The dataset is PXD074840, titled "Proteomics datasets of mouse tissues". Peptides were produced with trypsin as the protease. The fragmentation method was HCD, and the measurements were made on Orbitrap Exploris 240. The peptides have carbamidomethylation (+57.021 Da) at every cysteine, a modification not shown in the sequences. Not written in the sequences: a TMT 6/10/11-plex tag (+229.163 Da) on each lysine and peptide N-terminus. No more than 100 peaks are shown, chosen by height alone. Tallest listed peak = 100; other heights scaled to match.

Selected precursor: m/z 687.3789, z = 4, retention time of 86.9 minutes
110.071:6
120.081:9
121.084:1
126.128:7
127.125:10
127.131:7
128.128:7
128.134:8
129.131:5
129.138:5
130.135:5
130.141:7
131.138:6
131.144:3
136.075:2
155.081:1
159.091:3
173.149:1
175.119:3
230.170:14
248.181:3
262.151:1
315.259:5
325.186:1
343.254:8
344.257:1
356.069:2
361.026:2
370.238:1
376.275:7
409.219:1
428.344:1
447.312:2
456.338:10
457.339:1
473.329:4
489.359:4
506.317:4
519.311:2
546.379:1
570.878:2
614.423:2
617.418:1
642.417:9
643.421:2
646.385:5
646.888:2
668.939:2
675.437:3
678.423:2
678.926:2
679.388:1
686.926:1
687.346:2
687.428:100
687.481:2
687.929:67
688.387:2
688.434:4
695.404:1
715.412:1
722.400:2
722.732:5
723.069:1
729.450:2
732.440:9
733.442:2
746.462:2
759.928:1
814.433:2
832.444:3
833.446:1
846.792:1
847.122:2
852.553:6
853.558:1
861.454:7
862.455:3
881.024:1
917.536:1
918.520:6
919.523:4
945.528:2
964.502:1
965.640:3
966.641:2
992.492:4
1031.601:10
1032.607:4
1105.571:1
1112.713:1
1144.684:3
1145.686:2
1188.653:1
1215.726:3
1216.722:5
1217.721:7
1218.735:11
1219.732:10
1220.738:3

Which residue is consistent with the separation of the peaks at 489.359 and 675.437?
The interval measures 186.078 and matches tryptophan (W), residue mass 186.079.

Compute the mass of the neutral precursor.
The calculation (m/z − 1.00728) × 4 returns 2745.486 Da.

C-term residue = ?
Lysine, K.

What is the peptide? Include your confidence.
LLCESLLEPGCQLESLWIK
Probability: 0.99

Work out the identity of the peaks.
y1: 376.275
y2: 489.359
y3: 675.437
b1: 343.254
b2: 456.338
b5: 832.444
b6: 945.528
b5-H2O: 814.433
a1: 315.259
a2: 428.344
a6: 917.536
imm W: 159.091
intact tag: 230.170
reporter: 126.128
reporter: 127.125
reporter: 127.131
reporter: 128.128
reporter: 128.134
reporter: 129.131
reporter: 129.138
reporter: 130.135
reporter: 130.141
reporter: 131.138
reporter: 131.144
b1 iso1: 344.257
b2 iso1: 457.339
b5 iso1: 833.446
Apparently also in the isolation window: LLWPLLFSR/2 at m/z 687.43, with y1 175.119, y2 262.151, y3 409.219, b3 642.417, y6 732.440, b5 852.553, y7 918.520, b6 965.640, y8 1031.601, b7 1112.713